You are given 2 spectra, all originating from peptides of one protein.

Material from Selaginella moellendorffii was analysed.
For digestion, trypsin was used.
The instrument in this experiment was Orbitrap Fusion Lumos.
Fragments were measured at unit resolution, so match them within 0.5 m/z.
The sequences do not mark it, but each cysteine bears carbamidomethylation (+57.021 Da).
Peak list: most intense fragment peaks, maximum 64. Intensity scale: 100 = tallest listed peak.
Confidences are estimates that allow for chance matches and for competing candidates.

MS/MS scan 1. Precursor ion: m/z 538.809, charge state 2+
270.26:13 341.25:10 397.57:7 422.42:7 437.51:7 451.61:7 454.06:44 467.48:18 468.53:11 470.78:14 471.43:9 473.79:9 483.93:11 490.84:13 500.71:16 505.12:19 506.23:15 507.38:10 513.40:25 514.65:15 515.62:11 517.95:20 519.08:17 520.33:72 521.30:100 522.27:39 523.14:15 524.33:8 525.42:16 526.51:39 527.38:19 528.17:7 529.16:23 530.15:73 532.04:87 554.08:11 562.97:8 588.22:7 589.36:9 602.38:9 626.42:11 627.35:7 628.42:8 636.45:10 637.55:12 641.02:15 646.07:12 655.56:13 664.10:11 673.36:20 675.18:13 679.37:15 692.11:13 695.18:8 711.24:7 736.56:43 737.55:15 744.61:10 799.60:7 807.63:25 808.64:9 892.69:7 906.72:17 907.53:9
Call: AVVAGSAVFGAK
Probability: 99%
Lower-ranked matches: none
Peak labels:
270.26 13 b3
341.25 10 b4
397.57 7 n/a
422.42 7 y4
437.51 7 n/a
451.61 7 n/a
454.06 44 y10 2+
467.48 18 b6-H2O
468.53 11 n/a
470.78 14 n/a
471.43 9 n/a
473.79 9 n/a
483.93 11 n/a
490.84 13 n/a
500.71 16 n/a
505.12 19 n/a
506.23 15 n/a
507.38 10 n/a
513.40 25 n/a
514.65 15 n/a
515.62 11 n/a
517.95 20 n/a
519.08 17 n/a
520.33 72 n/a
521.30 100 y5
522.27 39 y5 13C
523.14 15 n/a
524.33 8 n/a
525.42 16 n/a
526.51 39 n/a
527.38 19 n/a
528.17 7 n/a
529.16 23 n/a
530.15 73 prec-H2O 2+
532.04 87 n/a
554.08 11 n/a
562.97 8 n/a
588.22 7 n/a
589.36 9 n/a
602.38 9 n/a
626.42 11 n/a
627.35 7 n/a
628.42 8 n/a
636.45 10 n/a
637.55 12 b8-H2O
641.02 15 n/a
646.07 12 n/a
655.56 13 b8
664.10 11 n/a
673.36 20 n/a
675.18 13 n/a
679.37 15 y7
692.11 13 n/a
695.18 8 n/a
711.24 7 n/a
736.56 43 y8
737.55 15 y8 13C
744.61 10 n/a
799.60 7 n/a
807.63 25 y9
808.64 9 y9 13C
892.69 7 n/a
906.72 17 y10
907.53 9 y10 13C

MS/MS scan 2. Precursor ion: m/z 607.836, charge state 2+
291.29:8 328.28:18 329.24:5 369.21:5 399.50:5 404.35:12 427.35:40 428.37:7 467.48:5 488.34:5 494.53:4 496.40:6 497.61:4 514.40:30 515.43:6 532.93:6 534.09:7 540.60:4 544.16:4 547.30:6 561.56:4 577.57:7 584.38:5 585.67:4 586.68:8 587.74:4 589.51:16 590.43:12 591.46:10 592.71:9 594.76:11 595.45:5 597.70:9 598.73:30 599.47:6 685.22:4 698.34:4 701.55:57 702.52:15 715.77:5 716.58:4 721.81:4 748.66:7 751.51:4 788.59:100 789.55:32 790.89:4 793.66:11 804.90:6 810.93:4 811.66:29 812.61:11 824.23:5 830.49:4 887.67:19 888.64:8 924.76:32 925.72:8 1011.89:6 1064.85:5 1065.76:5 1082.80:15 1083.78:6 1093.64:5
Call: DVIVSPSILSAN
Probability: 99%
Lower-ranked matches: none
Peak labels:
291.29 8 y3
328.28 18 b3
329.24 5 n/a
369.21 5 n/a
399.50 5 a4
404.35 12 y4
427.35 40 b4
428.37 7 b4 13C
467.48 5 n/a
488.34 5 n/a
494.53 4 n/a
496.40 6 b5-H2O
497.61 4 n/a
514.40 30 b5
515.43 6 b5 13C
532.93 6 n/a
534.09 7 n/a
540.60 4 n/a
544.16 4 n/a
547.30 6 n/a
561.56 4 n/a
577.57 7 n/a
584.38 5 n/a
585.67 4 n/a
586.68 8 n/a
587.74 4 n/a
589.51 16 n/a
590.43 12 n/a
591.46 10 n/a
592.71 9 n/a
594.76 11 n/a
595.45 5 n/a
597.70 9 n/a
598.73 30 n/a
599.47 6 n/a
685.22 4 n/a
698.34 4 n/a
701.55 57 y7
702.52 15 y7 13C
715.77 5 n/a
716.58 4 n/a
721.81 4 n/a
748.66 7 n/a
751.51 4 n/a
788.59 100 y8
789.55 32 y8 13C
790.89 4 n/a
793.66 11 b8-H2O
804.90 6 n/a
810.93 4 n/a
811.66 29 b8
812.61 11 b8 13C
824.23 5 n/a
830.49 4 n/a
887.67 19 y9
888.64 8 y9 13C
924.76 32 b9
925.72 8 b9 13C
1011.89 6 n/a
1064.85 5 b11-H2O
1065.76 5 n/a
1082.80 15 b11
1083.78 6 b11 13C
1093.64 5 n/a

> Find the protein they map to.
ribulose-phosphate 3-epimerase (SELMODRAFT_154018, D8S0X1).

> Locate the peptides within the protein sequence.
DVIVSPSILSAN (59-70), AVVAGSAVFGAK (252-263).

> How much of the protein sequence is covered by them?
The peptides cover 24 of the 283 residues, i.e. 8%.